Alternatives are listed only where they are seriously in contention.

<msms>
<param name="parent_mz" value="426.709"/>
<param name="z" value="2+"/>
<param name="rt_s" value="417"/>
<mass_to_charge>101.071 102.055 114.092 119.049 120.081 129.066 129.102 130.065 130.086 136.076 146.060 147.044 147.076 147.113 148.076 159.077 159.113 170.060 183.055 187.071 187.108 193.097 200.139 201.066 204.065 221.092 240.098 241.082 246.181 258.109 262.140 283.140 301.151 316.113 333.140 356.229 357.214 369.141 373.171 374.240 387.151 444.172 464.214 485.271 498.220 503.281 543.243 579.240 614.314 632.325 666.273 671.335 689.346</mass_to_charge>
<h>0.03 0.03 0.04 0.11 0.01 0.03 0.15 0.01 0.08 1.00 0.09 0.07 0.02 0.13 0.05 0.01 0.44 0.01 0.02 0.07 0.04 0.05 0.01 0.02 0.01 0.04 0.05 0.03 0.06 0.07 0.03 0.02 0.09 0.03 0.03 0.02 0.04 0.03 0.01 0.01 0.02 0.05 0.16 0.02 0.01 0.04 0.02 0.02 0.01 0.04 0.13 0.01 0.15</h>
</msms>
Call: YGEEQVK
Match confidence: confident
PTMs: none
Chemical formula: C37H57N9O14
Share of listed intensity explained: 59%
Backbone bonds with an ion: 6 of 6
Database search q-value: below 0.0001
Assigned peaks:
immonium Y: 136.076
y1-H2O: 129.102
y6: 689.346
y1: 147.113
y1-NH3: 130.086
int EQ: 258.109
int GE: 187.071
y2: 246.181
int GEEQ: 444.172
a2: 193.097
int EQ-H2O: 240.098
b2: 221.092
y5: 632.325
y3-NH3: 357.214
y4: 503.281
int GEE: 316.113
int EEQ-H2O: 369.141
immonium Q: 101.071
immonium E: 102.055
y4-H2O: 485.271
y3-H2O: 356.229
int EEQ: 387.151
int GE-CO: 159.077
y3: 374.240
y6-H2O: 671.335
y5-H2O: 614.314

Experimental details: The material is from Mus musculus. Sample details: fraction: SAX fraction pH 3. Proteolysis: trypsin. Fragmented using HCD.